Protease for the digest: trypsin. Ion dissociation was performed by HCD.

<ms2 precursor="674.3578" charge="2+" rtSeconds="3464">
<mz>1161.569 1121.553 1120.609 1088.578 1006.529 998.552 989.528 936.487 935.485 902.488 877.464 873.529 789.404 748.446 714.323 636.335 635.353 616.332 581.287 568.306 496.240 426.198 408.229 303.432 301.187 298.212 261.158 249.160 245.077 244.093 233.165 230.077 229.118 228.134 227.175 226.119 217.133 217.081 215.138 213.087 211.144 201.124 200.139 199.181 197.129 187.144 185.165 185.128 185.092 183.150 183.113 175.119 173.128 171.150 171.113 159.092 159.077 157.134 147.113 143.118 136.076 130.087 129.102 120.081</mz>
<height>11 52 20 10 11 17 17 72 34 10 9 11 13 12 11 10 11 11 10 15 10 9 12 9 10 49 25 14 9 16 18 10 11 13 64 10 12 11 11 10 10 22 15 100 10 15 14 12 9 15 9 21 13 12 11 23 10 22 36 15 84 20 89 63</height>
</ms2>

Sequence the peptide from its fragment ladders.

The precursor ion at m/z 674.3578 carries charge 2+, so its neutral mass is 1346.701 Da.

Series: y; read from: C-terminus; start: water plus a proton (19.018):
y1 147.113: +128.095 = K
y2 261.158: +114.045 = N
y3 408.229: +147.071 = F
y5 635.353: +227.124 = possibly A + R, or L/I + N, or Q + V (order not shown)
y6 748.446: +113.093 = L/I
y8 1006.529: +258.083 = a gap consistent with E + E
y9 1121.553: +115.024 = D
Whole peptide (MH+) minus the last y ion: 226.16 = a gap consistent with L/I + L/I

Sequence with mass gaps: <226.16>D<258.083>L<227.124>FNK. Any L could be I.

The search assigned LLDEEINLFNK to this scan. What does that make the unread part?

226.16 Da is LL, whose residues add up to 226.168.
258.083 Da is EE, whose residues add up to 258.085.
227.124 Da is NL, whose residues add up to 227.127.
Calculated mass 1346.708 Da; observed 1346.701 Da.

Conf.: 90%
Explained peaks: y1 147.113 | y2 261.158 | y3 408.229 | y5 635.353 | y6 748.446 | y7 877.464 | y8 1006.529 | y9 1121.553 | b2 227.175 | y1-H2O 129.102 | y1-NH3 130.087 | a2 199.181 | F immonium 120.081